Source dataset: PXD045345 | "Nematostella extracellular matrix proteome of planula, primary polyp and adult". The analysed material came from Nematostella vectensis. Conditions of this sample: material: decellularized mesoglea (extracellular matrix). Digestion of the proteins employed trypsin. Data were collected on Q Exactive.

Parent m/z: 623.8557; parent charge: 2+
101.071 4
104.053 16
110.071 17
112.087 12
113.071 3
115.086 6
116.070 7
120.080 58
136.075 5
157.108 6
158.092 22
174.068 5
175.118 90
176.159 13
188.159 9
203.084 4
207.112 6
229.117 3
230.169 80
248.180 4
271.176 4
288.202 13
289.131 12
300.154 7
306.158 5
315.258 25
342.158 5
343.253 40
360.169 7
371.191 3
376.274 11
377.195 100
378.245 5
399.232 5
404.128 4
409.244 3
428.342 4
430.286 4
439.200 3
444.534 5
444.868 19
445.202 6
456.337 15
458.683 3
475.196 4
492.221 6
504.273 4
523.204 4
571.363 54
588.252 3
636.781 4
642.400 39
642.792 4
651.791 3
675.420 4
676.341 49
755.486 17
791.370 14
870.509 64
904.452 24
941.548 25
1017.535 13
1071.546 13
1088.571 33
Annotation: y1 +R at 175.118, y2 +M at 306.158, y3 +A at 377.195, y4 +D at 492.221, y6 +AL at 676.341, y7 +D at 791.370, y8 +I at 904.452, b1 +[+229.1629]-L at 343.253, b2 +I at 456.337, b3 +D at 571.363, b4 +A at 642.400, b5 +L at 755.486, b6 +D at 870.509, b7 +A at 941.548, y1-H2O at 157.108, y1-NH3 at 158.092, y2-NH3 at 289.131, y3-NH3 at 360.169, y4-NH3 at 475.196, a1 at 315.258, a2 at 428.342, AM internal at 203.084, ID internal at 229.117, IDA internal at 300.154, ALDA internal at 371.191, immonium M at 104.053, immonium R-NH3 at 112.087, tag ion at 230.169
Putative IDs: {"[+229.1629]-LIDALDAMR": "very high, 99%"}
Monoisotopic mass: 1245.6954 Da | Mass error: +1.2 ppm | Matched intensity: 71% | Backbone bonds with an ion: 8 of 8 | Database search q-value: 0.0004 | Taxon: Nematostella vectensis | Observed mass: 1245.697 Da